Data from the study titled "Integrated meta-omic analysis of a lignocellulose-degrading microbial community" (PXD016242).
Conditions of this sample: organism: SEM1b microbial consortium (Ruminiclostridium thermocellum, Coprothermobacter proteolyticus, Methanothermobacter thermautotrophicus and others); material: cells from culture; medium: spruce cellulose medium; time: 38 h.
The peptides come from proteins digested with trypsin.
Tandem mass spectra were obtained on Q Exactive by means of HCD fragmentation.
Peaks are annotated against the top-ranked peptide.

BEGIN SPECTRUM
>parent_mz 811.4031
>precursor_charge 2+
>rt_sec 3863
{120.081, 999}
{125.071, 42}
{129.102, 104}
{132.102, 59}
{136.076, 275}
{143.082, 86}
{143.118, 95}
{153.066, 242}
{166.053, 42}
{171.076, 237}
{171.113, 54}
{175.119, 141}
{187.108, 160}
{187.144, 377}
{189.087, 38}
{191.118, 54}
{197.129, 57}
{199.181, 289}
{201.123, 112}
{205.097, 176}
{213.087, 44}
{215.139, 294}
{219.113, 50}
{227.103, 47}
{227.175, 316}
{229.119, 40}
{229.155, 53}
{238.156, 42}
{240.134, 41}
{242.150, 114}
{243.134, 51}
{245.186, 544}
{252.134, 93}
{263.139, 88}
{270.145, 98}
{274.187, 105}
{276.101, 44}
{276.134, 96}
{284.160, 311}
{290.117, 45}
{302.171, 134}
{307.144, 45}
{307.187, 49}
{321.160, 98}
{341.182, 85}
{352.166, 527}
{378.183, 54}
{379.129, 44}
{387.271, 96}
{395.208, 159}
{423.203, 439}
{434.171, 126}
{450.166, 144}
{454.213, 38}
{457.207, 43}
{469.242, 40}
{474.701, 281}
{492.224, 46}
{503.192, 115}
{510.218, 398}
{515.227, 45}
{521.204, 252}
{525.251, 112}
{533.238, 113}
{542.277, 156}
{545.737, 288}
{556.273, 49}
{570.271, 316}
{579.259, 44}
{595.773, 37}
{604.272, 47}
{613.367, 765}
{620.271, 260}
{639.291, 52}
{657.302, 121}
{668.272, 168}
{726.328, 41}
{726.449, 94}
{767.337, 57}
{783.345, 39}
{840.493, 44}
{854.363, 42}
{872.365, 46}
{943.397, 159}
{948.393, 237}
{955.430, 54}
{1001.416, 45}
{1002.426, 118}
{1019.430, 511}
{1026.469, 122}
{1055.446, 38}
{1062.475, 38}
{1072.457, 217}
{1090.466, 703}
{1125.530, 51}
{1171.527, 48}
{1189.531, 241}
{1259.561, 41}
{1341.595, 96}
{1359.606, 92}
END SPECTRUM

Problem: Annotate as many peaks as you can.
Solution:
132.102 y1 +L
245.186 y2 +I
205.097 b2 +FG
352.166 b3 +F
423.203 b4 +A
570.271 b5 +F
657.302 b6 +S
948.393 b9 +SGM(ox)
1019.430 b10 +A
1090.466 b11 +A
1189.531 b12 +V
227.175 y2-18
639.291 b6-18
726.328 b7-18
783.345 b8-18
955.430 b10-64
1001.416 b10-18
1026.469 b11-64
1072.457 b11-18
1125.530 b12-64
1171.527 b12-18
1359.606 b14-18
395.208 a4
542.277 a5
1062.475 a11
242.150 internal-AAV
276.101 internal-GM(ox)A
276.134 internal-GFA
284.160 internal-STI-18
290.117 internal-M(ox)AA
302.171 internal-STI
379.129 internal-SSGM(ox)
120.081 imm(F)

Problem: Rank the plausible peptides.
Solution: FGFAFSSGM(ox)AAVSTIL
Posterior probability: 0.99

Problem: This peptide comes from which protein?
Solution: Cys/Met metabolism pyridoxal-phosphate-dependent protein (Cthe_2799, A3DJ69, Acetivibrio thermocellus), residues 76 to 91.